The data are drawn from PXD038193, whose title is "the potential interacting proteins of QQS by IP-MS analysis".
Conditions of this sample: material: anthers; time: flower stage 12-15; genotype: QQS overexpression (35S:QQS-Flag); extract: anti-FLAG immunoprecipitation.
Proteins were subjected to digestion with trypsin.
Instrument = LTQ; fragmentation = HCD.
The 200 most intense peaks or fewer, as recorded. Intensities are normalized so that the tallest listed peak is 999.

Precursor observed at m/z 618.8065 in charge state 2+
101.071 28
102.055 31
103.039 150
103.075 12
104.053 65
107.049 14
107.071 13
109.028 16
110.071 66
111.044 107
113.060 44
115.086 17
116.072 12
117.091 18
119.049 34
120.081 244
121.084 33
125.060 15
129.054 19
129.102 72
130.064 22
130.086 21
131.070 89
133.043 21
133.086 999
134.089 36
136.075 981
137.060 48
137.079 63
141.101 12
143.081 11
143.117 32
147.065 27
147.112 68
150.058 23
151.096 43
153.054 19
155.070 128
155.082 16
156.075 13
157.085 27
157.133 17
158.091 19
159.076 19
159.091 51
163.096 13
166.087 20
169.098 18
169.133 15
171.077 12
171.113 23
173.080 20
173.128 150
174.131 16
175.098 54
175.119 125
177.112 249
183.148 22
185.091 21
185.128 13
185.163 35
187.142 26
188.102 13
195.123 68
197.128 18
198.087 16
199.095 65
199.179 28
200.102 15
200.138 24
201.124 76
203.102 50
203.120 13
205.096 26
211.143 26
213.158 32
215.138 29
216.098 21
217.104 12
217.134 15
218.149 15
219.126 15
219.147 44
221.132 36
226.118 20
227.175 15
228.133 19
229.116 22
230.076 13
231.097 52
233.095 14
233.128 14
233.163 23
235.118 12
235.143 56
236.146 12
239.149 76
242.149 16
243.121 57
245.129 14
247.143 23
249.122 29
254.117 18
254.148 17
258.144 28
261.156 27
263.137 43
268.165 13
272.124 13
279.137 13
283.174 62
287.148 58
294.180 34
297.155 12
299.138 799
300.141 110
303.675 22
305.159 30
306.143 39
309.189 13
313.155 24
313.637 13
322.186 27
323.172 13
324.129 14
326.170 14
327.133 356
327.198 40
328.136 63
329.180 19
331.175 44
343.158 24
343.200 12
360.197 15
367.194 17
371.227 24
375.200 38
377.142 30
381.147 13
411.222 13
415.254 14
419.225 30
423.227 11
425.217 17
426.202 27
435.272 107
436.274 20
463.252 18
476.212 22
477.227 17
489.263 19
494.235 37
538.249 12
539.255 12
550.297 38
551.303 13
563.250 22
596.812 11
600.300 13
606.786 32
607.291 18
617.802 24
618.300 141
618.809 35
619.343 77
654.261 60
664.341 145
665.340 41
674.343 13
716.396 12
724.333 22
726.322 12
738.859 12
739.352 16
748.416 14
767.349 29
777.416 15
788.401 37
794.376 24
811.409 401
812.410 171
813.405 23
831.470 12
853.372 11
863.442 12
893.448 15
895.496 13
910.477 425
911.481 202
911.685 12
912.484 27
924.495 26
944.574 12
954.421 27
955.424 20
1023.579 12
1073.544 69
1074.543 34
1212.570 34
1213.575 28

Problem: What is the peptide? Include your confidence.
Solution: YYVFNDIFR
Probability: 99%

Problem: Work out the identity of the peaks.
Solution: 136.075 immonium Y | 299.138 a2 | 910.477 y7 | 811.409 y6 | 327.133 b2 | 120.081 immonium F | 911.481 y7 isotope | 812.410 y6 isotope | 664.341 y5 | 175.119 y1 | 300.141 a2 isotope | 435.272 y3 | 201.124 DI-28 internal | 1073.544 y8 | 137.079 immonium Y isotope | 328.136 b2 isotope | 235.143 YV-28 internal | 219.147 VF-28 internal | 263.137 YV internal | 665.340 y5 isotope | 550.297 y4 | 618.809 parent(2+) | 1074.543 y8 isotope | 121.084 immonium F isotope | 305.159 y2-17 | 377.142 FND internal | 322.186 y2 | 426.202 b3 | 912.484 y7 2nd isotope | 794.376 y6-17 | 343.158 NDI internal | 247.143 VF internal | 229.116 DI internal | 476.212 VFND internal | 436.274 y3 isotope | 158.091 y1-17 | 893.448 y7-17 | 230.076 ND internal | 551.303 y4 isotope | 236.146 YV-28 internal isotope

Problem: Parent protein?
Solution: Nuclear transport factor 2A (NTF2A, Q9FZK4), residues 110 to 118.

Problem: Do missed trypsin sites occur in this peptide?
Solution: No missed sites.

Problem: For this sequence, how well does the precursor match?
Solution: By calculation the m/z is 618.8060, which means an error of +0.8 ppm.

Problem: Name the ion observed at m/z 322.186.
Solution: Ion y2 is the peak at m/z 322.186: the last 2 residues (FR), charge 1+.